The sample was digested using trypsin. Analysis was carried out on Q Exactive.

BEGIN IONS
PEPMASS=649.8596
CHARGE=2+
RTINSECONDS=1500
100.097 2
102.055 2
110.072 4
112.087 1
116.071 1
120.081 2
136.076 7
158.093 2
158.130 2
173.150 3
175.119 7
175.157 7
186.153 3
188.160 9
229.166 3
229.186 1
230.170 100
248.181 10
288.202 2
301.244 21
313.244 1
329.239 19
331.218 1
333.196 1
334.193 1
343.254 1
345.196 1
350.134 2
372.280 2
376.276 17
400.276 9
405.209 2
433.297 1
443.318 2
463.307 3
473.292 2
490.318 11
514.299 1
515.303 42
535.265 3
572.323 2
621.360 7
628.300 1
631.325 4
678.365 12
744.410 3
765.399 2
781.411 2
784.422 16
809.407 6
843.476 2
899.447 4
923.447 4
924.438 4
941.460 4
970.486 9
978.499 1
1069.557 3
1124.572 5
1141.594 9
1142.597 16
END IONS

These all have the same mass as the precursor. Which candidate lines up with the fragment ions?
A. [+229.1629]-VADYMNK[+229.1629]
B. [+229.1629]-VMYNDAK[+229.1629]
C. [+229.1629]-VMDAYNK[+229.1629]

Option A.

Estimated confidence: secure
Ions assigned:
mz,ion
136.076,imm(Y)
230.170,cleaved tag
301.244,a1
329.239,b1
350.134,internal ADY
372.280,a2
376.276,y1
400.276,b2
473.292,y2-NH3
490.318,y2
515.303,b3
621.360,y3
678.365,b4
781.411,a5
784.422,y4
809.407,b5
899.447,y5
923.447,b6
970.486,y6